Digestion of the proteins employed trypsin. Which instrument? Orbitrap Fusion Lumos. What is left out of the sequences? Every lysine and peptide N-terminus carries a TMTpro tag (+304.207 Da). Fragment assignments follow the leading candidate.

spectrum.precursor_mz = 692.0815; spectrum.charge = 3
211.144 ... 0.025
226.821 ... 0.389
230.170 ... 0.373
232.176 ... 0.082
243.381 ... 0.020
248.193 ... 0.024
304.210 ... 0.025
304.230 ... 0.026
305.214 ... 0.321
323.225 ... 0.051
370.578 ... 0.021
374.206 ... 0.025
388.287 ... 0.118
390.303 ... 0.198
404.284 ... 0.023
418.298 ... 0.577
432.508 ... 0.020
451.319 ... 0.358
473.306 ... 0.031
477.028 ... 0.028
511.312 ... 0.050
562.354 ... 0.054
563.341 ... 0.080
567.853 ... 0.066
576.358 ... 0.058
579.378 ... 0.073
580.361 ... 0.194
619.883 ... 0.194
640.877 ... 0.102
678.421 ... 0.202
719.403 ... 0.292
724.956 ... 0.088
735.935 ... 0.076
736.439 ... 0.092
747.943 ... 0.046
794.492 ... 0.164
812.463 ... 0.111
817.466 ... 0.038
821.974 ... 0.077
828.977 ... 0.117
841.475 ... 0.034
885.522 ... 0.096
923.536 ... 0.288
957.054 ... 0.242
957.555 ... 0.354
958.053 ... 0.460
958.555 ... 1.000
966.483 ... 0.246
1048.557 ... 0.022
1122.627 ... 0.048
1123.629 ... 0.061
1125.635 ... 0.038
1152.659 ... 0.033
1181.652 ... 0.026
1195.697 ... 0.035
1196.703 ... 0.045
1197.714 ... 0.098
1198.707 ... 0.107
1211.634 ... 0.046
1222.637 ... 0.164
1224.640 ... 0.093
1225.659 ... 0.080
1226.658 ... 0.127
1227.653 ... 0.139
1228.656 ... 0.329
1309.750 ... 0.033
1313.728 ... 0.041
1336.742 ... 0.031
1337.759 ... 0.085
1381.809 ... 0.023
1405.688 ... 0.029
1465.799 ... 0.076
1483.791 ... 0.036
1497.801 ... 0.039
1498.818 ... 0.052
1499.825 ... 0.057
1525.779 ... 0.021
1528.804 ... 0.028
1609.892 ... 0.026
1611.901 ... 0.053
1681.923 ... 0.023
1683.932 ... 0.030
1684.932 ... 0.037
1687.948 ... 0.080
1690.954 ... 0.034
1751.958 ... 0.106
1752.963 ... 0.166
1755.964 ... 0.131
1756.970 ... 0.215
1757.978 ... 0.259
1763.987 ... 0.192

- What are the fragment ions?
  305.214 (whole tag), 390.303 (a1), 418.298 (b1), 451.319 (y1), 562.354 (y2-H2O), 576.358 (b4(2+)), 580.361 (y2), 640.877 (b5(2+)), 678.421 (y6(2+)), 719.403 (b3), 735.935 (y7(2+)), 736.439 (y7(2+) isotope), 747.943 (b7(2+)), 794.492 (y4), 812.463 (b8(2+)), 828.977 (y8(2+)), 923.536 (y5)

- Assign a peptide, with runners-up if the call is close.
  LWDKETLEK
Probability correct: 99%
Other contenders: -